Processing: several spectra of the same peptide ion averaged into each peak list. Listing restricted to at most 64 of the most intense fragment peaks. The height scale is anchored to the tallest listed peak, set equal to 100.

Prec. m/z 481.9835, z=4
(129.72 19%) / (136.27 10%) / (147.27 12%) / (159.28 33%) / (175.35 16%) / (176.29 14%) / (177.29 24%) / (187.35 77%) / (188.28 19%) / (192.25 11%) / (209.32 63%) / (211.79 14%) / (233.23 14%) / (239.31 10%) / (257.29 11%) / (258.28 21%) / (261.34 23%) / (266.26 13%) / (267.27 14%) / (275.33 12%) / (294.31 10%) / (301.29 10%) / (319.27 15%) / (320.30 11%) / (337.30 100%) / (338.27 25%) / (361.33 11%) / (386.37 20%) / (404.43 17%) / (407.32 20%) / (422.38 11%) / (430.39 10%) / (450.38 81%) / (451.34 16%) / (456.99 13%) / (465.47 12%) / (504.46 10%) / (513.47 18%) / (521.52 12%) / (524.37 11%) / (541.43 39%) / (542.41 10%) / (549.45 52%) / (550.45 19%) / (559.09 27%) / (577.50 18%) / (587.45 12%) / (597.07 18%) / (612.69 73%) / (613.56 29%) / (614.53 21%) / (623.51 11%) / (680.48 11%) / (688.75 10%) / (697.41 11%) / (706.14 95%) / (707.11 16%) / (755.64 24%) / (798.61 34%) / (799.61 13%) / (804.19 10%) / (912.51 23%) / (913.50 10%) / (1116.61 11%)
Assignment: AHQLVMEGFNWAHEQK [high]
Molecular formula: C86H125N25O24S; Calculated mass: 1923.9050 Da; Intensity explained: 48%
Annotation: y1 = 147.27 | y2 = 275.33 | y3 = 404.43 | y4 = 541.43 | y6 = 798.61 | y7 = 912.51 | y7^2 = 456.99 | y9 = 1116.61 | y9^2 = 559.09 | y10^2 = 623.51 | b2 = 209.32 | b3 = 337.30 | b4 = 450.38 | b5 = 549.45 | b6 = 680.48 | y2-18 = 257.29 | y2-17 = 258.28 | y3-18 = 386.37 | y4-17 = 524.37 | b3-18 = 319.27 | a4 = 422.38 | y8-18^2 or a5 = 521.52 | immonium W = 159.28 | b4 isotope = 451.34 | y4 isotope = 542.41 | b5 isotope = 550.45 | y6 isotope = 799.61 | y7 isotope = 913.50

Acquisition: The sample derives from Zea mays. Precursor fragmentation: HCD. Fragment masses are of low resolution, good to about 0.5 m/z.